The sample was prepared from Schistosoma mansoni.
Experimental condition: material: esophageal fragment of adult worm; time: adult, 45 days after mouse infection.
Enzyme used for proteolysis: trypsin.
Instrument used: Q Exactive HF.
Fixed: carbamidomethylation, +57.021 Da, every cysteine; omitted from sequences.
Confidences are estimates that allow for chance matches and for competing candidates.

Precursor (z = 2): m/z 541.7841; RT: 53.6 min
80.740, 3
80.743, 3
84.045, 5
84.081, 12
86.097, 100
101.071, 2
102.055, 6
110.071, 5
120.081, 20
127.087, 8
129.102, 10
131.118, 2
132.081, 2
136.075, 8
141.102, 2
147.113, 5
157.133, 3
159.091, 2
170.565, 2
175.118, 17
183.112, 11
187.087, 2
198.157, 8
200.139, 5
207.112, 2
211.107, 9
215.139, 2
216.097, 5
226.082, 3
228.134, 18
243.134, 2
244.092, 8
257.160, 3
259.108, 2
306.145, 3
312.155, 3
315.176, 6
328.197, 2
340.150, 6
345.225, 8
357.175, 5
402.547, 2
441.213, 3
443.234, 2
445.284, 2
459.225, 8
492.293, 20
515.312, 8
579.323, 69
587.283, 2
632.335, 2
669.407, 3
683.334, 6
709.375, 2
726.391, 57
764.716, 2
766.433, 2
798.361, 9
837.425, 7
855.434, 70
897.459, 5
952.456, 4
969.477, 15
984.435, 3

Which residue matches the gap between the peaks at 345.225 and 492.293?
They sit 147.068 apart, and that matches phenylalanine (F) (residue mass 147.068).

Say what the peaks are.
* 175.118 = y1 +R
* 345.225 = y3 +AV
* 492.293 = y4 +F
* 579.323 = y5 +S
* 726.391 = y6 +F
* 855.434 = y7 +E
* 969.477 = y8 +N
* 228.134 = b2 +LN
* 357.175 = b3 +E
* 257.160 = y2-NH3
* 328.197 = y3-NH3
* 837.425 = y7-H2O
* 952.456 = y8-NH3
* 211.107 = b2-NH3
* 340.150 = b3-NH3
* 200.139 = a2
* 216.097 = int NE-CO
* 226.082 = int NE-H2O
* 244.092 = int NE
* 306.145 = int SFA
* 84.045 = imm E-H2O
* 86.097 = imm L/I
* 102.055 = imm E
* 120.081 = imm F

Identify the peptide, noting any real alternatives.
LNEFSFAVR
Match confidence: very high